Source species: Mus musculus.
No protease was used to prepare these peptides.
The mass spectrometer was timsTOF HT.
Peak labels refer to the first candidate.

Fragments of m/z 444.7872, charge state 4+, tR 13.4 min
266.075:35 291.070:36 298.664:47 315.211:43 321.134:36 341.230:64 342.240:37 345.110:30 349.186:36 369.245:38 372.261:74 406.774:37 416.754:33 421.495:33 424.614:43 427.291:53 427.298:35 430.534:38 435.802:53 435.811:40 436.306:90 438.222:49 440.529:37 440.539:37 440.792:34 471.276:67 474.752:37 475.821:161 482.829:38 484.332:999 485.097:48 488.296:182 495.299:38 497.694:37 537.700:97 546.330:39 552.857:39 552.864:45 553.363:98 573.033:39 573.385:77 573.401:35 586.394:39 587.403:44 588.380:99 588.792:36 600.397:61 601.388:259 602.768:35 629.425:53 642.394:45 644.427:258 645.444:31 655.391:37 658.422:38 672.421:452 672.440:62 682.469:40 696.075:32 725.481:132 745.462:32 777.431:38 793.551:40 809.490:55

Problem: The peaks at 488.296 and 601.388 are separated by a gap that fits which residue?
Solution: The two peaks differ by 113.092; this matches leucine or isoleucine (L/I), residue mass 113.084.

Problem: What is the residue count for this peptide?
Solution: The peptide has 15 residues.

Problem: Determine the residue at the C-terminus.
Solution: Arginine (R).

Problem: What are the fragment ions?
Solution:
- 629.43: y5
- 315.21: y5++
- 435.80: y7++ +KL
- 484.33: y8++ +P
- 552.86: y9++ +H
- 588.38: y10++ +A
- 341.23: b3 +RLA
- 488.30: b4 +F
- 601.39: b5 +I
- 672.42: b6 +A
- 809.49: b7 +H
- 725.48: y6-NH3
- 427.29: y7-NH3++
- 475.82: y8-NH3++
- 745.46: y13-NH3++
- 471.28: b4-NH3
- 655.39: b6-NH3
- 573.39: a5
- 644.43: a6
- 440.53: precursor-NH3++++

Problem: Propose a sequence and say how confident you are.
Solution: RLAFIAHPKLGKRIR 99%

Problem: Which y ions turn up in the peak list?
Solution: y5, y7, y8, y9 and y10.

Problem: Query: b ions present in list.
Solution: b3, b4, b5, b6 and b7.